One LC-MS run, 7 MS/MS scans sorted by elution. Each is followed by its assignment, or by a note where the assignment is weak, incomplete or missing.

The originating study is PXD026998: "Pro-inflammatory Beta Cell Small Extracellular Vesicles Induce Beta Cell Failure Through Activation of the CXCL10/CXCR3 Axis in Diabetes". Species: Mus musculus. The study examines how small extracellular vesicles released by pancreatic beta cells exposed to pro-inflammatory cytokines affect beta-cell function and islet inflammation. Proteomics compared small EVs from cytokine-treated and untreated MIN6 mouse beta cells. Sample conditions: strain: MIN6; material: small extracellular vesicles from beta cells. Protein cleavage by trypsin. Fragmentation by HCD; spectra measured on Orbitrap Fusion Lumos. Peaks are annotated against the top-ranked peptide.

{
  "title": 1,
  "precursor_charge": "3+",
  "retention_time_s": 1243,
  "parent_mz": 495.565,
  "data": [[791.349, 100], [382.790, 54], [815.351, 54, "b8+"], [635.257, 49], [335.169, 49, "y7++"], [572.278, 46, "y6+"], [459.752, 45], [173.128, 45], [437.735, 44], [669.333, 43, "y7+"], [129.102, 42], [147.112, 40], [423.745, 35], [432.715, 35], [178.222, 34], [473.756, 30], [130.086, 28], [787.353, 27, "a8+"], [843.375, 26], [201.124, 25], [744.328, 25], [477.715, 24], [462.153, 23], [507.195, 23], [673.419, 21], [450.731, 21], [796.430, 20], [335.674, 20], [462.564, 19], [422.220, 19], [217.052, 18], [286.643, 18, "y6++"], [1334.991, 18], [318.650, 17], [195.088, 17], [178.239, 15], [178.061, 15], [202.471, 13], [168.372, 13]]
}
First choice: RGPDAC[Carbamidomethyl]SAPPGGADR selected as M+1
Confidence: low

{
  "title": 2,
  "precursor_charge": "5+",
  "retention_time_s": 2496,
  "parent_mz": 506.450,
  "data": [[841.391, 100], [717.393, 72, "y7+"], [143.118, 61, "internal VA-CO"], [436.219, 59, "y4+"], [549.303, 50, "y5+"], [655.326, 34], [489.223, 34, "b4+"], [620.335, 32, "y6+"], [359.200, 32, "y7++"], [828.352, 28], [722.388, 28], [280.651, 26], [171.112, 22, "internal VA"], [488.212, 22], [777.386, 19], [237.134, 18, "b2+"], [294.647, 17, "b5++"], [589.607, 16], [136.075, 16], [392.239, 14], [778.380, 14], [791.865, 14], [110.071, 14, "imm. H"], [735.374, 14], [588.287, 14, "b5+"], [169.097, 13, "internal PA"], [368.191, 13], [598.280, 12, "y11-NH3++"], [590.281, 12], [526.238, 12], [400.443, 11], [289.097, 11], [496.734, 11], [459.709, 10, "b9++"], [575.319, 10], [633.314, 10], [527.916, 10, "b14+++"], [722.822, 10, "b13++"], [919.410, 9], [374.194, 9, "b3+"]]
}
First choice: VHHDVASGDIHFEHQTPALSSSR selected as M+1
Confidence: very high
Theoretical neutral mass: 2526.2000 Da
Protein match: Equilibrative nucleoside transporter 4 (Slc29a4, Q8R139)

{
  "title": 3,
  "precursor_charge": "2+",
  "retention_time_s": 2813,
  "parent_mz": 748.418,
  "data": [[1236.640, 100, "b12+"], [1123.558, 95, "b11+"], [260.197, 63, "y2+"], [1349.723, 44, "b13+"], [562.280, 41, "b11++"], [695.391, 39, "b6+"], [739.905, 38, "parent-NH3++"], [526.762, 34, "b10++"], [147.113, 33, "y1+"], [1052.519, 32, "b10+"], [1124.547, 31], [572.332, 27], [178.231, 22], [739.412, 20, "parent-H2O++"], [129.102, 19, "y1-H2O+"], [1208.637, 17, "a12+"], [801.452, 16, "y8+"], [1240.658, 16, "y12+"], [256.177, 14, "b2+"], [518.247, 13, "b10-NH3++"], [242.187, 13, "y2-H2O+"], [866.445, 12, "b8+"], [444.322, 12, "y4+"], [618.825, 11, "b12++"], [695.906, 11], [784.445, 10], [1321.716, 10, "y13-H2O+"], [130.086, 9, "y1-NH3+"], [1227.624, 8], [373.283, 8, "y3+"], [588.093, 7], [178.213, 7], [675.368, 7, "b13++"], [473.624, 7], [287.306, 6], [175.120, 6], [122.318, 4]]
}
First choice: RVPINDGNGEAILK
Confidence: very high
Theoretical neutral mass: 1494.8154 Da
Protein match: Complement C3 (C3, Q2UVX4)

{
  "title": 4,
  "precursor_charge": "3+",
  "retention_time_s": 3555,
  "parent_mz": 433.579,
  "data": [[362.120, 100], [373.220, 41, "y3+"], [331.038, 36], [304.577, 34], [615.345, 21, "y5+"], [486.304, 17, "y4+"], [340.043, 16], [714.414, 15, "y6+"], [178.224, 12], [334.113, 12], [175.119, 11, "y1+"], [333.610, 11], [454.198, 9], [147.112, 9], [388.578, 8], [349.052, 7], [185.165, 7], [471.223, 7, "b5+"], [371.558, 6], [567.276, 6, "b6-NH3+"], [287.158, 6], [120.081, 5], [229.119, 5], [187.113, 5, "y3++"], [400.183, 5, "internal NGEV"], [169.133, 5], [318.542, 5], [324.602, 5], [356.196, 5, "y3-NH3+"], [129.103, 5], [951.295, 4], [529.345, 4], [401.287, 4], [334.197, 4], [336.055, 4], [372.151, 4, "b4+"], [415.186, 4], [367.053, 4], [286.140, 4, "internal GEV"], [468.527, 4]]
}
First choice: ANGEVIVEIPTR selected as M+1
Confidence: very high
Theoretical neutral mass: 1296.7038 Da
Protein match: Neuroendocrine convertase 1 (Pcsk1, P63239)

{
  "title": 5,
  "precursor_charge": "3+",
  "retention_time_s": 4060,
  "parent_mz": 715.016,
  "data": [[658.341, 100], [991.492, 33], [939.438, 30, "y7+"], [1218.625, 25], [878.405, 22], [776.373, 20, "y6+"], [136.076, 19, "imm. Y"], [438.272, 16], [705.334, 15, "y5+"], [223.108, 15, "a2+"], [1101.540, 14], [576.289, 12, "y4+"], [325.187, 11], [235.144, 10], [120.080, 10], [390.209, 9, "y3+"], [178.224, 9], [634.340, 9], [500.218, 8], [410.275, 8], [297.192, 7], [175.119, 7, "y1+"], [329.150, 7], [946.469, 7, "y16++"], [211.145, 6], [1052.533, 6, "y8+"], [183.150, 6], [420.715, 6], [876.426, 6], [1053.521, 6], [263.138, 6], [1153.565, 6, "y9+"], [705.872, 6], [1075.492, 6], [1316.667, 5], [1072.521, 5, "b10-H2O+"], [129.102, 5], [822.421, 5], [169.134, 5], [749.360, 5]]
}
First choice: SYPVGTQQQTLYAEWSQR selected as M+1
Confidence: very high
Theoretical neutral mass: 2141.0178 Da
Protein match: Pappalysin 2 (Pappa2, E9PZ87)

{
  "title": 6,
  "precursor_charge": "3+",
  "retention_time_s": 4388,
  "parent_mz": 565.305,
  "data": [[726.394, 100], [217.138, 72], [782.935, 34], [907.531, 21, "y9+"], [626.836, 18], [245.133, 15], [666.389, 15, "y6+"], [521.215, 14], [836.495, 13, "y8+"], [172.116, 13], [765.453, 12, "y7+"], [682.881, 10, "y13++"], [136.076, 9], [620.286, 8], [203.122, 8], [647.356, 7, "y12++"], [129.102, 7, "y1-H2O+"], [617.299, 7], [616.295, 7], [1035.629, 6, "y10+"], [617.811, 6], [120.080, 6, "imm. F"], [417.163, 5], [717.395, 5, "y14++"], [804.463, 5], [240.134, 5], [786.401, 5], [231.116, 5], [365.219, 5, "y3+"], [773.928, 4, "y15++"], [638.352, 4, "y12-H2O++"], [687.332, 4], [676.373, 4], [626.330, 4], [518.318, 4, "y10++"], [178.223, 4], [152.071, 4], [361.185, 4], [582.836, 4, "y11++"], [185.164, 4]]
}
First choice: M[Oxidation]LS[Dehydrated]AEEKAAVTSLFAK
Confidence: moderate
Alternative assignments: M[Oxidation]LSAE[Dehydrated]EKAAVTSLFAK, very low

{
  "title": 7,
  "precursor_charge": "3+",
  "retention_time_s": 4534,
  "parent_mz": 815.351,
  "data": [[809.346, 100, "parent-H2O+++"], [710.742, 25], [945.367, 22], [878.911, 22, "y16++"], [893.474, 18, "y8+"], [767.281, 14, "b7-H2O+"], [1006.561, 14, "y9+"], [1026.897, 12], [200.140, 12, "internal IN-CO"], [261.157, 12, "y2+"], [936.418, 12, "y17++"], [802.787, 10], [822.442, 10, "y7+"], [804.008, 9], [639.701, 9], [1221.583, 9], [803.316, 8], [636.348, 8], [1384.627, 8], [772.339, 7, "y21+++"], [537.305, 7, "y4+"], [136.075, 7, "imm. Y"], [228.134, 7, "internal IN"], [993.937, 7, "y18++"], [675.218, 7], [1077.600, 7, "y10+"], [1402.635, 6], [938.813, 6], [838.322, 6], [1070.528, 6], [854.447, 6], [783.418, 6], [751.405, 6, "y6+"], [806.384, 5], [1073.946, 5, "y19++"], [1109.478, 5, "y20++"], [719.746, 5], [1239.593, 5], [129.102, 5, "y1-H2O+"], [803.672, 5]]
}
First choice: EPAC[Carbamidomethyl]DDPDTEQAALAAVDYINK with a potassium ion in place of a proton (+37.956 Da); the site is not settled
Confidence: high
Protein match: Alpha-2-HS-glycoprotein (AHSG, P12763)